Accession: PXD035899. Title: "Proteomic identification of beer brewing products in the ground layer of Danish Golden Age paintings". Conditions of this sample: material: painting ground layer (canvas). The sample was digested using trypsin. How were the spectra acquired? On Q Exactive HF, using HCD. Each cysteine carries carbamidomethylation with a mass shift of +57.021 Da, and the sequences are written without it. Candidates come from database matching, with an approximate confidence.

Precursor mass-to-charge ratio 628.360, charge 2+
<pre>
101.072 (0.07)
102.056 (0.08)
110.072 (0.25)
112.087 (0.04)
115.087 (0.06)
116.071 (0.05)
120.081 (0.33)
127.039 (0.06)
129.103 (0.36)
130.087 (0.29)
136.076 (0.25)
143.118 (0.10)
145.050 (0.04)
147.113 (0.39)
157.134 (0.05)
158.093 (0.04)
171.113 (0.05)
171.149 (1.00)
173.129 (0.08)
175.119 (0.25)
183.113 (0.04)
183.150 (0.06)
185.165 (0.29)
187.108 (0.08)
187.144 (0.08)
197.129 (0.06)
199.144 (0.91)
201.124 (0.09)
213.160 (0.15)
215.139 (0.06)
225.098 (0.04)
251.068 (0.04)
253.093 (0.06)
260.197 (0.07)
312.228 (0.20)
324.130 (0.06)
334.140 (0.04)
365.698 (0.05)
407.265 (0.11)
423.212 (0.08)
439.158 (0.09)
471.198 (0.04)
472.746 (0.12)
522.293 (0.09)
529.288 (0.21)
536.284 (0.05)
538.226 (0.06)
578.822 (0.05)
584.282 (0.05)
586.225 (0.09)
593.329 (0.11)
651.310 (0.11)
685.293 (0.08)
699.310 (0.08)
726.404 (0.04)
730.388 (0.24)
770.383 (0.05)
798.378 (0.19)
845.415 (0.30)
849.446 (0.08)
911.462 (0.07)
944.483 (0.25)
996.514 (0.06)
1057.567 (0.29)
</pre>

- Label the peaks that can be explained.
  147.11 y1 +K, 260.20 y2 +L, 407.27 y3 +F, 522.29 y4 +D, 593.33 y5 +A, 730.39 y6 +H, 365.70 y6++, 845.42 y7 +D, 423.21 y7++, 944.48 y8 +V, 472.75 y8++, 1057.57 y9 +L, 529.29 y9++, 578.82 y10++ +V, 199.14 b2 +VV, 312.23 b3 +L, 849.45 b8, 996.51 b9 +F, 129.10 y1-H2O, 130.09 y1-NH3, 171.15 a2, 185.17 int. VL-CO, 213.16 int. VL, 225.10 int. DH-CO, 253.09 int. DH, 324.13 int. DHA, 334.14 int. ADF, 439.16 int. DHAD, 471.20 int. HADF, 110.07 Imm-H, 120.08 Imm-F

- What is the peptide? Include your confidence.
  VVLVDHADFLK (prob. 0.99)

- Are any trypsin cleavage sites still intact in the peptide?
  It has none.

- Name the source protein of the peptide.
  lactoylglutathione lyase (CFC21_083583, A0A9R1I831, Triticum aestivum), residues 312 to 322; the same sequence is also encoded elsewhere (other genes: 3).

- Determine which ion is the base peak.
  The identity of the m/z 171.149 peak is a2: the first 2 residues (VV), charge 1+, minus CO.

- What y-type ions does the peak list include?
  y1, y2, y3, y4, y5, y6, y7, y8, y9 and y10.